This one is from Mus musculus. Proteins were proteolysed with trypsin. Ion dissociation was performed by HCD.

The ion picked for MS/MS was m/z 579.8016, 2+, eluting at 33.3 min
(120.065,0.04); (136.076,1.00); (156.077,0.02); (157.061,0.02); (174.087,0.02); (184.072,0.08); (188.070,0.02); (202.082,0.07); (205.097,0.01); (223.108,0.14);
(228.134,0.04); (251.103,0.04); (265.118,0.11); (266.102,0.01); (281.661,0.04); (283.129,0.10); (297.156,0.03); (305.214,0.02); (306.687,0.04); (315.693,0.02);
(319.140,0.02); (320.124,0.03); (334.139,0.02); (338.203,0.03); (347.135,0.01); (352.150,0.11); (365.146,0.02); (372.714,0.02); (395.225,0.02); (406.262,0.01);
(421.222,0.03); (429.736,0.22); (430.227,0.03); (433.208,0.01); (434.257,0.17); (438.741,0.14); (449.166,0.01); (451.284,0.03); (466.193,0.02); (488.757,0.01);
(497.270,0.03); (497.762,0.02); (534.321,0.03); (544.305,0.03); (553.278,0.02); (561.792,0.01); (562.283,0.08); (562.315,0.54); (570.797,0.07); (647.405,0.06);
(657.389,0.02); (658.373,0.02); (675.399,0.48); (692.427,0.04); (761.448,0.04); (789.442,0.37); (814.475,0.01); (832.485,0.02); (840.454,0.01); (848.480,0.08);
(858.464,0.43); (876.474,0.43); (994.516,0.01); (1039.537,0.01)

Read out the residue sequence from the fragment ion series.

For the precursor at m/z 579.8016 in charge state 2+, the neutral mass is 1157.589 Da.

b ladder from the N-terminus, baseline proton = 1.007:
b1 434.257: +433.250 = E with the terminal +304.21
b2 562.315: +128.058 = Q
b3 675.399: +113.084 = L/I
b4 789.442: +114.043 = N
b5 876.474: +87.032 = S
b6 1039.537: +163.063 = Y
Delta mass, final b ion to full peptide (MH+ minus water): 101.05 = T

(tmtpro)-EQLNSYT, calculated mass 1157.589 Da, is the peptide that was matched. Caveat: nothing in these steps tells L from I.

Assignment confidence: confident
Fragment assignments: [(120.065, "y1"), (283.129, "y2"), (434.257, "b1"), (562.315, "b2"), (675.399, "b3"), (789.442, "b4"), (876.474, "b5"), (1039.537, "b6"), (265.118, "y2-H2O"), (352.150, "y3-H2O"), (466.193, "y4-H2O"), (544.305, "b2-H2O"), (657.389, "b3-H2O"), (658.373, "b3-NH3"), (858.464, "b5-H2O"), (406.262, "a1"), (534.321, "a2"), (647.405, "a3"), (761.448, "a4"), (848.480, "a5"), (570.797, "precursor-H2O++"), (174.087, "internal-NS-CO"), (184.072, "internal-NS-H2O"), (202.082, "internal-NS"), (223.108, "internal-SY-CO"), (228.134, "internal-LN"), (251.103, "internal-SY"), (347.135, "internal-NSY-H2O"), (365.146, "internal-NSY"), (136.076, "imm(Y)"), (305.214, "whole tag")]